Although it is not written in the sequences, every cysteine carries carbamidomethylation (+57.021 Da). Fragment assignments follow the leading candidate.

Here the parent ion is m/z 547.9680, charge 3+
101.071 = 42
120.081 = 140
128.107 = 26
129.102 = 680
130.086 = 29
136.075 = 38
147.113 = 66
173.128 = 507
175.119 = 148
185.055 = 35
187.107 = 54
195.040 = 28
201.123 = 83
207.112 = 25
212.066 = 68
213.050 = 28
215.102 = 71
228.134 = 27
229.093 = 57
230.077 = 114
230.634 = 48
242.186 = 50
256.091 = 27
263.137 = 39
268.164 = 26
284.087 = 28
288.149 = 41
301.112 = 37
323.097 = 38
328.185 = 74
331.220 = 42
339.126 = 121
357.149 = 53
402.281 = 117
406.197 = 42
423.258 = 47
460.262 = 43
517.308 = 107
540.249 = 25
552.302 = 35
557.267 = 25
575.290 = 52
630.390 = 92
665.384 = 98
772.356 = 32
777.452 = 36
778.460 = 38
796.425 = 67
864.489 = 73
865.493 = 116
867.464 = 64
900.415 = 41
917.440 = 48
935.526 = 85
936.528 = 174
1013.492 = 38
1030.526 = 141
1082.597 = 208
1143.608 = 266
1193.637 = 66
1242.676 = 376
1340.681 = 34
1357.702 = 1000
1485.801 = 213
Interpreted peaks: {"175.12": "y1+ +R", "331.22": "y2+ +R", "460.26": "y3+ +E", "230.63": "y3++", "575.29": "y4+ +D", "288.15": "y4++", "917.44": "y7+ +QVD", "1030.53": "y8+ +L", "1143.61": "y9+ +L", "1242.68": "y10+ +V", "1357.70": "y11+ +D", "1485.80": "y12+ +K", "772.36": "y6-NH3+", "900.42": "y7-NH3+", "1013.49": "y8-NH3+", "1340.68": "y11-NH3+", "268.16": "b2-NH3+", "129.10": "a1+", "187.11": "internal DV-CO", "215.10": "internal DV", "228.13": "internal QV", "328.19": "internal DVL", "101.07": "imm Q"}
Peptide: [+43.0058]-LKDVLLQVDDERR - 0.45 or LK[+43.0058]DVLLQVDDERR - 0.40 or other - 0.15
The peaks do not settle the modification site.
Species: Homo sapiens

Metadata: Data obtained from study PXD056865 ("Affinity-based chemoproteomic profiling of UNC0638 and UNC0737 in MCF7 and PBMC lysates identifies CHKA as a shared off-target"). The sample under study is from Homo sapiens. Protein cleavage by trypsin. The instrument used was Q Exactive. Multiply charged fragments may be listed at their singly charged m/z, since the data were charge-deconvoluted.